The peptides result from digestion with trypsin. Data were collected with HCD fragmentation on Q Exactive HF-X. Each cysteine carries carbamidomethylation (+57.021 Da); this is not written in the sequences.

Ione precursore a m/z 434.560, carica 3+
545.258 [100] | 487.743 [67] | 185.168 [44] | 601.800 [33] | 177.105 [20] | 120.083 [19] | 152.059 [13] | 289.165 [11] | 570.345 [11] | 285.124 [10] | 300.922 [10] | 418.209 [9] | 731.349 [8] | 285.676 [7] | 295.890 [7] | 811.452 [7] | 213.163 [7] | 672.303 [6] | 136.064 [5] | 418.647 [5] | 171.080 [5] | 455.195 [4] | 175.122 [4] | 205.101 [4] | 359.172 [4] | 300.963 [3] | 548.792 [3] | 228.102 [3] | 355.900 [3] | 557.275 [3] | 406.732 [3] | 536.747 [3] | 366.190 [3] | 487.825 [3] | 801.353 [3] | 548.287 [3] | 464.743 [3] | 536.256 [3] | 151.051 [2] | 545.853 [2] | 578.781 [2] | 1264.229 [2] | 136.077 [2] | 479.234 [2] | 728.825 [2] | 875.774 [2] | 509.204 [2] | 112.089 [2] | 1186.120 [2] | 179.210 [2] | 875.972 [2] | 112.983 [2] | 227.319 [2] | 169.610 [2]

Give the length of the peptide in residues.
Number of residues: 11.

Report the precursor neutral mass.
1300.658 Da, which is the difference m/z − 1.00728 multiplied by 3.

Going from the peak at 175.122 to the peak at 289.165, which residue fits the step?
The gap amounts to 114.043; the matching residue is asparagine (N) at residue mass 114.043.

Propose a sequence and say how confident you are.
VIDSRPTDENR
Probability: 99%

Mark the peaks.
175.12: y1
289.17: y2
418.21: y3
731.35: y6
487.74: y8++
545.26: y9++
601.80: y10++
213.16: b2
479.23: y8-NH3++
536.26: y9-H2O++
536.75: y9-NH3++
185.17: a2
359.17: int DSR
112.09: imm(R-NH3)

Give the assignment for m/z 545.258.
Assignment for m/z 545.258: y9++, i.e. the last 9 residues (DSRPTDENR), charge 2+.